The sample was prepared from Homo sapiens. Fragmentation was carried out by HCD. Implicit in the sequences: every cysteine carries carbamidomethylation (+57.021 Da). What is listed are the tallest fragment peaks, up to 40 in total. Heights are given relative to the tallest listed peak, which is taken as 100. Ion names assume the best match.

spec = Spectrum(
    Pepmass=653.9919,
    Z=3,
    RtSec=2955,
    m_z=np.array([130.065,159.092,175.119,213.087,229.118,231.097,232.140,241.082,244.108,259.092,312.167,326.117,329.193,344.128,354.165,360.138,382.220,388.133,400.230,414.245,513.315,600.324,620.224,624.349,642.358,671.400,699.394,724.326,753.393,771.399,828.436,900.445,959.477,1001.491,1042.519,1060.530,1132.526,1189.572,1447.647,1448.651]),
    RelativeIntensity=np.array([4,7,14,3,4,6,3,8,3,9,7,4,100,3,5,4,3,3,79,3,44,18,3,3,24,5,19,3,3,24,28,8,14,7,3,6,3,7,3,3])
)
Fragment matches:
175.119 y1 +R
232.140 y2 +G
329.193 y3 +P
400.230 y4 +A
513.315 y5 +L
642.358 y6 +E
771.399 y7 +E
900.445 y8 +E
1001.491 y9 +T
1132.526 y10 +M
414.245 b4
600.324 b5 +W
699.394 b6 +V
828.436 b7 +E
959.477 b8 +M
1060.530 b9 +T
1189.572 b10 +E
1447.647 b12 +EE
724.326 b12^2
312.167 y3-NH3
382.220 y4-H2O
624.349 y6-H2O
753.393 y7-H2O
1042.519 b9-H2O
671.400 a6
213.087 int(TE-H2O)
229.118 int(VE)
231.097 int(TE)
241.082 int(EE-H2O)
244.108 int(GW)
259.092 int(EE)
360.138 int(TEE)
388.133 int(EEE)
159.092 imm(W)
1448.651 b12 M+1
Sequence: RSLGWVEMTEEELAPGR - very strong, 99%
Calculated monoisotopic mass: 1958.9520 Da; Bonds covered: 13 of 16; Protein match: Amyloid beta precursor protein binding family B member 1 (APBB1, O00213); Taxon: Homo sapiens; Order taken from the database: R1-G4